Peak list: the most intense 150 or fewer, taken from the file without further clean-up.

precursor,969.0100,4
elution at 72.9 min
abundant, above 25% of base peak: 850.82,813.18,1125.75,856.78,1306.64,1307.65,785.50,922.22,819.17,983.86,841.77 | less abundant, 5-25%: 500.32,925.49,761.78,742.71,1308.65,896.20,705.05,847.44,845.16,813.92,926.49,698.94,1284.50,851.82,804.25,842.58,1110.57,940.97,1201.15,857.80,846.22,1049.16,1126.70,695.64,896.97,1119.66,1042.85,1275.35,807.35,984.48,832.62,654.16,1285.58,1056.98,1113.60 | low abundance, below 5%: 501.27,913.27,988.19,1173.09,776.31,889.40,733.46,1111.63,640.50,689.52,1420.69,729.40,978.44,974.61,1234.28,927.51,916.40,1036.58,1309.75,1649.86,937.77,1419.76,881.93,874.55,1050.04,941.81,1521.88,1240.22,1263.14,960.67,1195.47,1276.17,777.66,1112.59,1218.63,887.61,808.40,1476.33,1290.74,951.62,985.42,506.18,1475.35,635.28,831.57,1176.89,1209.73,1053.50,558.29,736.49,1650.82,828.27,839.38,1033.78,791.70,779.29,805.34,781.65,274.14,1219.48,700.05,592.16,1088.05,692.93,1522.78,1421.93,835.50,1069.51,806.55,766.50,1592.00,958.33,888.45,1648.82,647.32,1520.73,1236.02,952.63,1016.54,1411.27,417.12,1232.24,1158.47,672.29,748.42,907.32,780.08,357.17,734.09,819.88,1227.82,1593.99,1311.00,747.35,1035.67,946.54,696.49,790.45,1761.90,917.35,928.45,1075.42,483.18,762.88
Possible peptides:
- [+229.1629]-EGAAPGAARPTAPNAQTPSHLGATLPVGQPVGGDPEVR, 0.99
Modified residues: a TMT 6/10/11-plex tag on the N-terminus | Calculated mass: 3872.0132 Da | Precursor mass error: -0.6 ppm | Bonds covered: 13 of 37 | Taxon: Homo sapiens | Precursor neutral mass: 3872.011 Da | Order not fixed by the main ion series: E1-A12, P13-T17, P18-S19, P26-V27, G28-Q29, P30-V31, G32-D34, P35-R38
Annotated peaks:
mz,ion
500.32,y4
729.40,y7
925.49,y9
1110.57,y11
1306.64,y13
1419.76,y14
640.50,b12^2
896.20,b17^2
988.19,b19^2
705.05,b20^3
742.71,b21^3
761.78,b22^3
785.50,b23^3
819.17,b24^3
1284.50,b25^2
856.78,b25^3
922.22,b27^3
983.86,b29^3
1125.75,b34^3
1036.58,y10-NH3
698.94,b20-H2O^3
501.27,y4 isotope
926.49,y9 isotope
1111.63,y11 isotope
1307.65,y13 isotope

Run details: Sample species: Homo sapiens. The sample: fraction: 17. Proteolytic enzyme: trypsin. Fragmentation: CID; instrument: Orbitrap Fusion Lumos. Fragment m/z values are accurate only to about 0.5.